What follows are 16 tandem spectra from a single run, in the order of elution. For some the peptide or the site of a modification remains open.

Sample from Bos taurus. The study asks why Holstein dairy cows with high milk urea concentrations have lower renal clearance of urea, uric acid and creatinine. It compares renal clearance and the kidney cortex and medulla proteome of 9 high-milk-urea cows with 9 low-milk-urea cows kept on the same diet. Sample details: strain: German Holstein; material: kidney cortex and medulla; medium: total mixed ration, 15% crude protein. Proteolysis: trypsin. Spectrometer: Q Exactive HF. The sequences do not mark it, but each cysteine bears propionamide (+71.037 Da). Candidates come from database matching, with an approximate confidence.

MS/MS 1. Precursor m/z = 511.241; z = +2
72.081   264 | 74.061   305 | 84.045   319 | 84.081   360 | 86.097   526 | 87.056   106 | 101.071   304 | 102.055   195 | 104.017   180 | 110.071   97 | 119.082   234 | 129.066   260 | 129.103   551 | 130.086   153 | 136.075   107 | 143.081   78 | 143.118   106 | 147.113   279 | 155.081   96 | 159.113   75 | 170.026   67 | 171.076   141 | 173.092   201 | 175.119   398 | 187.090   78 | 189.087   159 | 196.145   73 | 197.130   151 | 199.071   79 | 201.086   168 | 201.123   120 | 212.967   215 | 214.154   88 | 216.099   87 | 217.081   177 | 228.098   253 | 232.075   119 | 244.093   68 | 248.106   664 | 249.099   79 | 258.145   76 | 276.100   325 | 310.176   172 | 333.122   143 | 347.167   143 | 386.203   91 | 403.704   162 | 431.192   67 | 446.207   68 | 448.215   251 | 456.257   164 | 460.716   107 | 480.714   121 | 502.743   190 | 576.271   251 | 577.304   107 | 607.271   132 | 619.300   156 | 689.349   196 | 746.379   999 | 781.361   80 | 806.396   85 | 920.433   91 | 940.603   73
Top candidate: TCGLQTGDR (high, 99%)
Chemical formula: C39H68N14O16S; Cleavages seen: 7 of 8; Species: Bos taurus
Interpreted peaks:
72.081   264 <none> | 74.061   305 <a1> | 84.045   319 <imm Q-17> | 84.081   360 <none> | 86.097   526 <imm L/I> | 87.056   106 <none> | 101.071   304 <imm Q> | 102.055   195 <none> | 104.017   180 <none> | 110.071   97 <none> | 119.082   234 <none> | 129.066   260 <none> | 129.103   551 <none> | 130.086   153 <none> | 136.075   107 <none> | 143.081   78 <none> | 143.118   106 <none> | 147.113   279 <none> | 155.081   96 <none> | 159.113   75 <none> | 170.026   67 <none> | 171.076   141 <none> | 173.092   201 <none> | 175.119   398 <y1> | 187.090   78 <none> | 189.087   159 <none> | 196.145   73 <none> | 197.130   151 <none> | 199.071   79 <none> | 201.086   168 <none> | 201.123   120 <none> | 212.967   215 <none> | 214.154   88 <none> | 216.099   87 <y4-17^2> | 217.081   177 <none> | 228.098   253 <none> | 232.075   119 <none> | 244.093   68 <none> | 248.106   664 <a2> | 249.099   79 <none> | 258.145   76 <none> | 276.100   325 <b2> | 310.176   172 <none> | 333.122   143 <b3> | 347.167   143 <y3> | 386.203   91 <none> | 403.704   162 <none> | 431.192   67 <y4-17> | 446.207   68 <b4> | 448.215   251 <y4> | 456.257   164 <none> | 460.716   107 <y8^2> | 480.714   121 <none> | 502.743   190 <none> | 576.271   251 <y5> | 577.304   107 <none> | 607.271   132 <none> | 619.300   156 <none> | 689.349   196 <none> | 746.379   999 <y7> | 781.361   80 <none> | 806.396   85 <none> | 920.433   91 <y8> | 940.603   73 <none>

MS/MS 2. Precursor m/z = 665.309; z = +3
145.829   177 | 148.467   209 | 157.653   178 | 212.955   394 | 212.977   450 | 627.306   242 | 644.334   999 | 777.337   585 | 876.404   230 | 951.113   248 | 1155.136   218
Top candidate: KQEEFDVANNCPSQANK picked at isotope +1 (low, 60%)
Interpreted peaks:
145.829   177 <none> | 148.467   209 <none> | 157.653   178 <none> | 212.955   394 <none> | 212.977   450 <none> | 627.306   242 <y6-17> | 644.334   999 <y6> | 777.337   585 <b6> | 876.404   230 <b7> | 951.113   248 <none> | 1155.136   218 <none>

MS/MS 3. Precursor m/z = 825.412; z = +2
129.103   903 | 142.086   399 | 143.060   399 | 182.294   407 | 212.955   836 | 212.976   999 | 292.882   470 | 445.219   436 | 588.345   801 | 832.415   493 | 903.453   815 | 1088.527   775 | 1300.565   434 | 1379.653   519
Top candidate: KAASGFNAAEDAQTLR (fairly high, 90%)
Chemical formula: C69H112N22O25; Cleavages seen: 5 of 15; Species: Bos taurus
Interpreted peaks:
129.103   903 <none> | 142.086   399 <none> | 143.060   399 <none> | 182.294   407 <none> | 212.955   836 <none> | 212.976   999 <none> | 292.882   470 <none> | 445.219   436 <none> | 588.345   801 <y5> | 832.415   493 <y7> | 903.453   815 <y8> | 1088.527   775 <y10> | 1300.565   434 <none> | 1379.653   519 <y13>

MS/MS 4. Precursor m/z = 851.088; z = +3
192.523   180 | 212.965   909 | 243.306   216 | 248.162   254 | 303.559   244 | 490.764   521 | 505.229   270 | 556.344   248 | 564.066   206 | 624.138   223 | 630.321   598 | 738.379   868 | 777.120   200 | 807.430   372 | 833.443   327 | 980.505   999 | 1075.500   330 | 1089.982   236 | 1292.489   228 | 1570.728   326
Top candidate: KYGGNVGSQPSPPATEPGPVPSSPSR picked at isotope +1 (low, 55%)
Interpreted peaks:
192.523   180 <none> | 212.965   909 <none> | 243.306   216 <none> | 248.162   254 <none> | 303.559   244 <none> | 490.764   521 <y10^2> | 505.229   270 <none> | 556.344   248 <none> | 564.066   206 <none> | 624.138   223 <none> | 630.321   598 <y6> | 738.379   868 <y15^2> | 777.120   200 <none> | 807.430   372 <none> | 833.443   327 <none> | 980.505   999 <y10> | 1075.500   330 <b11> | 1089.982   236 <none> | 1292.489   228 <none> | 1570.728   326 <b16>

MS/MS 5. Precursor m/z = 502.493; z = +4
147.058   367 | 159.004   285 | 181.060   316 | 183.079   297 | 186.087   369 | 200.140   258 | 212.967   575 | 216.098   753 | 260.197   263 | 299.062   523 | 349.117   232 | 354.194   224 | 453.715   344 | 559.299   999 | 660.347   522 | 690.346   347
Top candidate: unidentified

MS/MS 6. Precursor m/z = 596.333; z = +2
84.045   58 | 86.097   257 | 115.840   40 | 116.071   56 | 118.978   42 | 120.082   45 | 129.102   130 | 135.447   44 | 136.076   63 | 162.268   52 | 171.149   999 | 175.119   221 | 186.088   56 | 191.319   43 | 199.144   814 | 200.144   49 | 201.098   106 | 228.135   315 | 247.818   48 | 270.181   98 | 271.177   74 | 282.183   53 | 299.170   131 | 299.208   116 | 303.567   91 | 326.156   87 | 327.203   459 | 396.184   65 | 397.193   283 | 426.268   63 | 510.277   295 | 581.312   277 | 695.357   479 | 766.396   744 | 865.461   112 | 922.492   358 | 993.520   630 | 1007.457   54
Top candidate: VVAGVPAPTIHM (medium, 65%)
Interpreted peaks:
84.045   58 <none> | 86.097   257 <imm L/I> | 115.840   40 <none> | 116.071   56 <none> | 118.978   42 <none> | 120.082   45 <none> | 129.102   130 <none> | 135.447   44 <none> | 136.076   63 <none> | 162.268   52 <none> | 171.149   999 <a2> | 175.119   221 <none> | 186.088   56 <none> | 191.319   43 <none> | 199.144   814 <b2> | 200.144   49 <none> | 201.098   106 <none> | 228.135   315 <int. VAG> | 247.818   48 <none> | 270.181   98 <b3> | 271.177   74 <none> | 282.183   53 <none> | 299.170   131 <none> | 299.208   116 <a4> | 303.567   91 <none> | 326.156   87 <none> | 327.203   459 <b4> | 396.184   65 <none> | 397.193   283 <none> | 426.268   63 <b5> | 510.277   295 <none> | 581.312   277 <none> | 695.357   479 <none> | 766.396   744 <y7> | 865.461   112 <y8> | 922.492   358 <y9> | 993.520   630 <y10> | 1007.457   54 <none>

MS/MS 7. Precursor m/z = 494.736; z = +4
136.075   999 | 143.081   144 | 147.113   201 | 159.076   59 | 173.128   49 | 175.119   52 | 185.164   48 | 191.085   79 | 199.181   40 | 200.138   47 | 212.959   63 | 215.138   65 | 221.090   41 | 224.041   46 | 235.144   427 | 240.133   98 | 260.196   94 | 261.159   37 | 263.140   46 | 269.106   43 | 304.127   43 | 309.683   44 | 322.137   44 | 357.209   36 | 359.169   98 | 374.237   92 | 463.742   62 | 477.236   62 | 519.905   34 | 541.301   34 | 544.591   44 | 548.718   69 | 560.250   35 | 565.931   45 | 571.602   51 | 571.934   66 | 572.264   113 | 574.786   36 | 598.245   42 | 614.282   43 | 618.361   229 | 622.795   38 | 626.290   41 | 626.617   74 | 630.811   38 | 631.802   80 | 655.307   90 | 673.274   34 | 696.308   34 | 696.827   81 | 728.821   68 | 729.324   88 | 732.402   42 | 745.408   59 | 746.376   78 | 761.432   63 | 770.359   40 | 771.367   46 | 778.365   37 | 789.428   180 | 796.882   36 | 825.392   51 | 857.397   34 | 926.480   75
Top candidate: VYGTVM[Oxidation]HMN[Deamidated]HGNPFNLK (fairly high, 85%); VYGTVMHM[Oxidation]N[Deamidated]HGNPFNLK (very low, 10%)
Positional isomers that this scan does not fully resolve.
Chemical formula: C87H130N24O25S2; Cleavages seen: 13 of 16
Interpreted peaks for the first candidate:
136.075   999 <imm Y> | 143.081   144 <none> | 147.113   201 <y1> | 159.076   59 <int. GT> | 173.128   49 <none> | 175.119   52 <none> | 185.164   48 <none> | 191.085   79 <none> | 199.181   40 <none> | 200.138   47 <none> | 212.959   63 <none> | 215.138   65 <none> | 221.090   41 <int. YG> | 224.041   46 <none> | 235.144   427 <a2> | 240.133   98 <none> | 260.196   94 <y2> | 261.159   37 <y4^2> | 263.140   46 <b2> | 269.106   43 <int. HM> | 304.127   43 <int. YGT-18> | 309.683   44 <y5^2> | 322.137   44 <int. YGT> | 357.209   36 <y3-17> | 359.169   98 <int. NPF> | 374.237   92 <y3> | 463.742   62 <y8^2> | 477.236   62 <none> | 519.905   34 <none> | 541.301   34 <none> | 544.591   44 <none> | 548.718   69 <none> | 560.250   35 <none> | 565.931   45 <none> | 571.602   51 <none> | 571.934   66 <y15^3> | 572.264   113 <y15^3 iso1> | 574.786   36 <none> | 598.245   42 <none> | 614.282   43 <none> | 618.361   229 <y5> | 622.795   38 <none> | 626.290   41 <y16^3> | 626.617   74 <none> | 630.811   38 <none> | 631.802   80 <none> | 655.307   90 <y11^2> | 673.274   34 <none> | 696.308   34 <none> | 696.827   81 <y12-64^2> | 728.821   68 <y12^2> | 729.324   88 <y12^2 iso1> | 732.402   42 <y6> | 745.408   59 <none> | 746.376   78 <none> | 761.432   63 <none> | 770.359   40 <none> | 771.367   46 <none> | 778.365   37 <y13^2> | 789.428   180 <y7> | 796.882   36 <none> | 825.392   51 <y15-64^2> | 857.397   34 <y15^2> | 926.480   75 <y8>

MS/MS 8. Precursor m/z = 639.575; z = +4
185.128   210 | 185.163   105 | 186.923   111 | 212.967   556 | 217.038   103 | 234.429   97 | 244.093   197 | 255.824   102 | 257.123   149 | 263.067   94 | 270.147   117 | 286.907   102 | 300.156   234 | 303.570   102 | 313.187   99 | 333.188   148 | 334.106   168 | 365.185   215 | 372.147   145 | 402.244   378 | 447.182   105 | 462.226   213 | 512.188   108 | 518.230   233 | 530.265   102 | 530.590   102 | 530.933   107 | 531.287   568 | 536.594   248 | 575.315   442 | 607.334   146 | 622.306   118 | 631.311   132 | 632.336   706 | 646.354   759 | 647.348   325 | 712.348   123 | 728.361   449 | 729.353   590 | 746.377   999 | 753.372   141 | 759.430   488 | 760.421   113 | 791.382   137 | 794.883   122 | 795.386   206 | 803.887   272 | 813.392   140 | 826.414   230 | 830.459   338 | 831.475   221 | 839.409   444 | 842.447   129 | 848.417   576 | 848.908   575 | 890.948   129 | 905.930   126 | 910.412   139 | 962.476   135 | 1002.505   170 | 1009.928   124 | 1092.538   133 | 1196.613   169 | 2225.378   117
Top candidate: DQQQ[Deamidated]KPLYHHFTTAINTENIR (low, 60%); DQQQKPLYHHFTTAINTENIR picked at isotope +1 (very low, 25%); DQQ[Deamidated]QKPLYHHFTTAINTENIR (very low, 5%)
Species: Bos taurus
Interpreted peaks for the first candidate:
185.128   210 <none> | 185.163   105 <none> | 186.923   111 <none> | 212.967   556 <none> | 217.038   103 <none> | 234.429   97 <none> | 244.093   197 <b2> | 255.824   102 <none> | 257.123   149 <none> | 263.067   94 <none> | 270.147   117 <none> | 286.907   102 <none> | 300.156   234 <none> | 303.570   102 <none> | 313.187   99 <none> | 333.188   148 <none> | 334.106   168 <none> | 365.185   215 <y6-17^2> | 372.147   145 <b3> | 402.244   378 <y3> | 447.182   105 <none> | 462.226   213 <none> | 512.188   108 <none> | 518.230   233 <none> | 530.265   102 <none> | 530.590   102 <none> | 530.933   107 <none> | 531.287   568 <y4> | 536.594   248 <none> | 575.315   442 <none> | 607.334   146 <none> | 622.306   118 <none> | 631.311   132 <none> | 632.336   706 <y5> | 646.354   759 <none> | 647.348   325 <none> | 712.348   123 <b11^2> | 728.361   449 <y6-18> | 729.353   590 <y6-17> | 746.377   999 <y6> | 753.372   141 <none> | 759.430   488 <none> | 760.421   113 <none> | 791.382   137 <none> | 794.883   122 <none> | 795.386   206 <none> | 803.887   272 <none> | 813.392   140 <b13^2> | 826.414   230 <none> | 830.459   338 <none> | 831.475   221 <none> | 839.409   444 <b7> | 842.447   129 <y7-17> | 848.417   576 <none> | 848.908   575 <b14^2> | 890.948   129 <none> | 905.930   126 <none> | 910.412   139 <none> | 962.476   135 <b16^2> | 1002.505   170 <b8> | 1009.928   124 <none> | 1092.538   133 <none> | 1196.613   169 <none> | 2225.378   117 <none>

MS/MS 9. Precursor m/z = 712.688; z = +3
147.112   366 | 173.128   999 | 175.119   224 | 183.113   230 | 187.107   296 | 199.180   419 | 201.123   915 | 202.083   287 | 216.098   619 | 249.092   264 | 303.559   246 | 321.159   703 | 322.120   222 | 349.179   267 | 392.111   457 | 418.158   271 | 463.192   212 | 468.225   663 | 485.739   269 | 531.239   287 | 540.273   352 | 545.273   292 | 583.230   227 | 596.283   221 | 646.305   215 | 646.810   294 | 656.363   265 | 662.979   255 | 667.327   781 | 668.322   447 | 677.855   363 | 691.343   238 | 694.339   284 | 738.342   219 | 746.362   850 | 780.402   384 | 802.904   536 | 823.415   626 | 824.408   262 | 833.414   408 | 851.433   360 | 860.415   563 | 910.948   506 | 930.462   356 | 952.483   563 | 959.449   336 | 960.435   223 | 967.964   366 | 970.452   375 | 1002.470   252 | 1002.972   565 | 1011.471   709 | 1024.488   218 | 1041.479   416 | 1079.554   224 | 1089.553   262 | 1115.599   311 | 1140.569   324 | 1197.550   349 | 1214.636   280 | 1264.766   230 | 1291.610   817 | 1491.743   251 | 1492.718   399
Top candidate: ISNTDISISDHTALAQFCK picked at isotope +1 (high, 99%)
Chemical formula: C91H147N25O32S; Cleavages seen: 16 of 18; Species: Bos taurus
Interpreted peaks:
147.112   366 <y1> | 173.128   999 <a2> | 175.119   224 <none> | 183.113   230 <b2-18> | 187.107   296 <none> | 199.180   419 <none> | 201.123   915 <b2> | 202.083   287 <int. SN> | 216.098   619 <int. NT> | 249.092   264 <none> | 303.559   246 <none> | 321.159   703 <y2> | 322.120   222 <int. FC> | 349.179   267 <none> | 392.111   457 <none> | 418.158   271 <int. SNTD> | 463.192   212 <none> | 468.225   663 <y3> | 485.739   269 <none> | 531.239   287 <b5> | 540.273   352 <none> | 545.273   292 <y9^2> | 583.230   227 <none> | 596.283   221 <y4> | 646.305   215 <y11^2> | 646.810   294 <y11^2 iso1> | 656.363   265 <none> | 662.979   255 <none> | 667.327   781 <y5> | 668.322   447 <none> | 677.855   363 <none> | 691.343   238 <none> | 694.339   284 <y12-17^2> | 738.342   219 <none> | 746.362   850 <y13^2> | 780.402   384 <y6> | 802.904   536 <y14^2> | 823.415   626 <none> | 824.408   262 <none> | 833.414   408 <none> | 851.433   360 <y7> | 860.415   563 <y15^2> | 910.948   506 <y16^2> | 930.462   356 <none> | 952.483   563 <y8> | 959.449   336 <y17-17^2> | 960.435   223 <none> | 967.964   366 <y17^2> | 970.452   375 <none> | 1002.470   252 <y18-18^2> | 1002.972   565 <y18-17^2> | 1011.471   709 <y18^2> | 1024.488   218 <none> | 1041.479   416 <none> | 1079.554   224 <none> | 1089.553   262 <y9> | 1115.599   311 <none> | 1140.569   324 <none> | 1197.550   349 <none> | 1214.636   280 <none> | 1264.766   230 <none> | 1291.610   817 <y11> | 1491.743   251 <y13> | 1492.718   399 <none>

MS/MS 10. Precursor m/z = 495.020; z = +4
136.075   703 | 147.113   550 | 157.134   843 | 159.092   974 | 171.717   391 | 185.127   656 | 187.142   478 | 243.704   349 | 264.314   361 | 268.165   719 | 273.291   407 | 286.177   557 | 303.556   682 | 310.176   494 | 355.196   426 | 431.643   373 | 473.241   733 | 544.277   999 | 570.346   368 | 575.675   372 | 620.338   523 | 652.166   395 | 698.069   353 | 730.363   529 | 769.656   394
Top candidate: LATLPEKPPAIDWAYYK picked at isotope +1 (fairly high, 90%)
Chemical formula: C96H142N20O25; Cleavages seen: 7 of 16
Interpreted peaks:
136.075   703 <imm Y> | 147.113   550 <y1> | 157.134   843 <a2> | 159.092   974 <imm W> | 171.717   391 <none> | 185.127   656 <b2> | 187.142   478 <none> | 243.704   349 <none> | 264.314   361 <none> | 268.165   719 <b3-18> | 273.291   407 <none> | 286.177   557 <b3> | 303.556   682 <none> | 310.176   494 <y2> | 355.196   426 <int. PEK> | 431.643   373 <none> | 473.241   733 <y3> | 544.277   999 <y4> | 570.346   368 <none> | 575.675   372 <none> | 620.338   523 <int. PEKPPA> | 652.166   395 <none> | 698.069   353 <none> | 730.363   529 <y5> | 769.656   394 <none>

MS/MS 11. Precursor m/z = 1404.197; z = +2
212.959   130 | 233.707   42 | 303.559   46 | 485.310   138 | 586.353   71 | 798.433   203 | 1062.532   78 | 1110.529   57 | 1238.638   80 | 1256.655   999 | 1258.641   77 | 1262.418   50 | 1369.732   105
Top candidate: FTPETTSDVAAGM[Oxidation]LIPPTYPDTPIQK picked at isotope +1 (low, 55%)
Interpreted peaks:
212.959   130 <none> | 233.707   42 <none> | 303.559   46 <none> | 485.310   138 <y4> | 586.353   71 <y5> | 798.433   203 <y7> | 1062.532   78 <y9> | 1110.529   57 <none> | 1238.638   80 <y11-18> | 1256.655   999 <y11> | 1258.641   77 <none> | 1262.418   50 <none> | 1369.732   105 <y12>

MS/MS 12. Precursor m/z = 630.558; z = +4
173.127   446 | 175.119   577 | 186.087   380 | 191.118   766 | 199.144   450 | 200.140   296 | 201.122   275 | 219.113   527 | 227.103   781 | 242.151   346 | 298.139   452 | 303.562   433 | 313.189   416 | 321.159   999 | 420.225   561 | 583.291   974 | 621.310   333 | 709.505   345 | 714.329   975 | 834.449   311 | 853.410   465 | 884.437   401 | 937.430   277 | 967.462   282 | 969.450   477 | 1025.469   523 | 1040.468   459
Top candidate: VVNAPIFHVNSDDPEAVMYVCK picked at isotope +1 (fairly high, 90%)
Chemical formula: C112H172N28O34S2; Cleavages seen: 8 of 21
Interpreted peaks:
173.127   446 <none> | 175.119   577 <none> | 186.087   380 <none> | 191.118   766 <none> | 199.144   450 <b2> | 200.140   296 <none> | 201.122   275 <none> | 219.113   527 <none> | 227.103   781 <none> | 242.151   346 <none> | 298.139   452 <int. PEA> | 303.562   433 <none> | 313.189   416 <b3> | 321.159   999 <y2> | 420.225   561 <y3> | 583.291   974 <y4> | 621.310   333 <none> | 709.505   345 <none> | 714.329   975 <y5> | 834.449   311 <none> | 853.410   465 <b16^2> | 884.437   401 <y7> | 937.430   277 <none> | 967.462   282 <none> | 969.450   477 <none> | 1025.469   523 <none> | 1040.468   459 <none>

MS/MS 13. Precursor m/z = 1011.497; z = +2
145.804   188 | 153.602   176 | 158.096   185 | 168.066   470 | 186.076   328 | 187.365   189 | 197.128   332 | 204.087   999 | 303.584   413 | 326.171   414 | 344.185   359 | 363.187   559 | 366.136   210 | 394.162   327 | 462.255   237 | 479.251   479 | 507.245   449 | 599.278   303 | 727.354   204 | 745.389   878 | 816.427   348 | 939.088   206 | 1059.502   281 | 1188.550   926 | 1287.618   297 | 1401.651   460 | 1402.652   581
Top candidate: ITEYINVENEAPWVTDK picked at isotope +1 (high, 98%)
Chemical formula: C91H137N21O31; Cleavages seen: 10 of 16; Species: Bos taurus
Interpreted peaks:
145.804   188 <none> | 153.602   176 <none> | 158.096   185 <none> | 168.066   470 <none> | 186.076   328 <none> | 187.365   189 <none> | 197.128   332 <b2-18> | 204.087   999 <none> | 303.584   413 <none> | 326.171   414 <b3-18> | 344.185   359 <b3> | 363.187   559 <y3> | 366.136   210 <none> | 394.162   327 <int. TEY> | 462.255   237 <y4> | 479.251   479 <a4> | 507.245   449 <b4> | 599.278   303 <int. PWVTD> | 727.354   204 <none> | 745.389   878 <y6> | 816.427   348 <y7> | 939.088   206 <none> | 1059.502   281 <y9> | 1188.550   926 <y10> | 1287.618   297 <y11> | 1401.651   460 <y12> | 1402.652   581 <y12 iso1>

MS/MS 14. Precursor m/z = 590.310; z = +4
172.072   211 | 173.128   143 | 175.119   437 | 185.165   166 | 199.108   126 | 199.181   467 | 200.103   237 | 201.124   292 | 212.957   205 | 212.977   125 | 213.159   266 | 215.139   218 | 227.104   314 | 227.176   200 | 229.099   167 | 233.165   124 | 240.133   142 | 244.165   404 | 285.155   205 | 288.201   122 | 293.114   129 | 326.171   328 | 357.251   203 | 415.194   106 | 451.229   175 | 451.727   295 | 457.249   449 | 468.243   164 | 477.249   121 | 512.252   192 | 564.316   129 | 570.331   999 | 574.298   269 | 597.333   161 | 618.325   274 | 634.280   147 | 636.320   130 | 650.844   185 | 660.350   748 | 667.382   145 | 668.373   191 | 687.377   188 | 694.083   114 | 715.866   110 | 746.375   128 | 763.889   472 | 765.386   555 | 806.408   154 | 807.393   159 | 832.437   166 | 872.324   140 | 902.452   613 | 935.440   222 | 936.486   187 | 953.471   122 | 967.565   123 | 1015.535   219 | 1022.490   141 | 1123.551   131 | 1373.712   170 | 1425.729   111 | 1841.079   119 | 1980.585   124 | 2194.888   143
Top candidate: M[Oxidation]PLVIPYPEVWIHFVTNER picked at isotope +2 (high, 98%)
Chemical formula: C112H166N26O28S; Cleavages seen: 11 of 18; Species: Bos taurus
Interpreted peaks:
172.072   211 <none> | 173.128   143 <none> | 175.119   437 <y1> | 185.165   166 <none> | 199.108   126 <none> | 199.181   467 <none> | 200.103   237 <none> | 201.124   292 <none> | 212.957   205 <none> | 212.977   125 <none> | 213.159   266 <none> | 215.139   218 <none> | 227.104   314 <none> | 227.176   200 <none> | 229.099   167 <none> | 233.165   124 <none> | 240.133   142 <none> | 244.165   404 <none> | 285.155   205 <none> | 288.201   122 <none> | 293.114   129 <none> | 326.171   328 <int. PEV> | 357.251   203 <none> | 415.194   106 <none> | 451.229   175 <none> | 451.727   295 <y7^2> | 457.249   449 <b4> | 468.243   164 <none> | 477.249   121 <y11^3> | 512.252   192 <int. PEVW> | 564.316   129 <none> | 570.331   999 <b5> | 574.298   269 <none> | 597.333   161 <none> | 618.325   274 <y5> | 634.280   147 <none> | 636.320   130 <none> | 650.844   185 <y10^2> | 660.350   748 <none> | 667.382   145 <b6> | 668.373   191 <none> | 687.377   188 <none> | 694.083   114 <none> | 715.866   110 <none> | 746.375   128 <none> | 763.889   472 <y12^2> | 765.386   555 <y6> | 806.408   154 <none> | 807.393   159 <none> | 832.437   166 <none> | 872.324   140 <none> | 902.452   613 <y7> | 935.440   222 <none> | 936.486   187 <none> | 953.471   122 <none> | 967.565   123 <none> | 1015.535   219 <y8> | 1022.490   141 <none> | 1123.551   131 <none> | 1373.712   170 <none> | 1425.729   111 <none> | 1841.079   119 <none> | 1980.585   124 <none> | 2194.888   143 <none>

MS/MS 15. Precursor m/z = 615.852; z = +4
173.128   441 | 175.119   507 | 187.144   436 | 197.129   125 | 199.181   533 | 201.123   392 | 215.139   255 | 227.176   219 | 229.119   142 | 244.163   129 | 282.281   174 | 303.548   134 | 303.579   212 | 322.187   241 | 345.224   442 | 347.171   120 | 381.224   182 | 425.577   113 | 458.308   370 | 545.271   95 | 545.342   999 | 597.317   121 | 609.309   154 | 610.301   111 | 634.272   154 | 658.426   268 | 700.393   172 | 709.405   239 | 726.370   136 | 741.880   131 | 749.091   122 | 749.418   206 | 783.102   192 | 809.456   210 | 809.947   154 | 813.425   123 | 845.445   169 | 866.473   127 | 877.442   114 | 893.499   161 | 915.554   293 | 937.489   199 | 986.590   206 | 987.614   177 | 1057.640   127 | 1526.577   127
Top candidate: LTFAQLKEEVDKAASGLLSIGLR picked at isotope +1 (fairly high, 85%)
Chemical formula: C110H187N29O34; Cleavages seen: 7 of 22; Species: Bos taurus
Interpreted peaks:
173.128   441 <int. LS-28> | 175.119   507 <y1> | 187.144   436 <a2> | 197.129   125 <b2-18> | 199.181   533 <int. LL-28> | 201.123   392 <int. LS> | 215.139   255 <b2> | 227.176   219 <int. LL> | 229.119   142 <int. EV> | 244.163   129 <none> | 282.281   174 <none> | 303.548   134 <none> | 303.579   212 <none> | 322.187   241 <none> | 345.224   442 <y3> | 347.171   120 <int. FAQ> | 381.224   182 <none> | 425.577   113 <none> | 458.308   370 <y4> | 545.271   95 <none> | 545.342   999 <y5> | 597.317   121 <none> | 609.309   154 <none> | 610.301   111 <none> | 634.272   154 <none> | 658.426   268 <y6> | 700.393   172 <none> | 709.405   239 <none> | 726.370   136 <none> | 741.880   131 <none> | 749.091   122 <y21^3> | 749.418   206 <none> | 783.102   192 <none> | 809.456   210 <none> | 809.947   154 <none> | 813.425   123 <none> | 845.445   169 <none> | 866.473   127 <none> | 877.442   114 <none> | 893.499   161 <none> | 915.554   293 <none> | 937.489   199 <none> | 986.590   206 <none> | 987.614   177 <none> | 1057.640   127 <y11> | 1526.577   127 <none>

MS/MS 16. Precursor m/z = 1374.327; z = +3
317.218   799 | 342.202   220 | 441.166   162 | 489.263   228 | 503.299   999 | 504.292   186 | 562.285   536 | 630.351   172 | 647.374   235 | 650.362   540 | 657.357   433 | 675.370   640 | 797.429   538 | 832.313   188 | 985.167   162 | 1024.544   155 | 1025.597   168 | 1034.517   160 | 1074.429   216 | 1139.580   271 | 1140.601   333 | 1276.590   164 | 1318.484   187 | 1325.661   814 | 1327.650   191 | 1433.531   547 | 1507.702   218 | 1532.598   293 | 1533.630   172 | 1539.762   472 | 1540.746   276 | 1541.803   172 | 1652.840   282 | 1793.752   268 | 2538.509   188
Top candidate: FLATEIPDFNQDDLEEDDVFLLDVWDQVFFWIGK picked at isotope +2 (fairly high, 85%)
Chemical formula: C195H272N40O59; Cleavages seen: 11 of 33; Species: Bos taurus
Interpreted peaks:
317.218   799 <y3> | 342.202   220 <int. LLD> | 441.166   162 <none> | 489.263   228 <none> | 503.299   999 <y4> | 504.292   186 <none> | 562.285   536 <b5> | 630.351   172 <none> | 647.374   235 <a6> | 650.362   540 <y5> | 657.357   433 <b6-18> | 675.370   640 <b6> | 797.429   538 <y6> | 832.313   188 <none> | 985.167   162 <none> | 1024.544   155 <none> | 1025.597   168 <none> | 1034.517   160 <b9> | 1074.429   216 <none> | 1139.580   271 <y9> | 1140.601   333 <none> | 1276.590   164 <none> | 1318.484   187 <none> | 1325.661   814 <y10> | 1327.650   191 <none> | 1433.531   547 <none> | 1507.702   218 <none> | 1532.598   293 <none> | 1533.630   172 <none> | 1539.762   472 <y12> | 1540.746   276 <none> | 1541.803   172 <none> | 1652.840   282 <y13> | 1793.752   268 <none> | 2538.509   188 <none>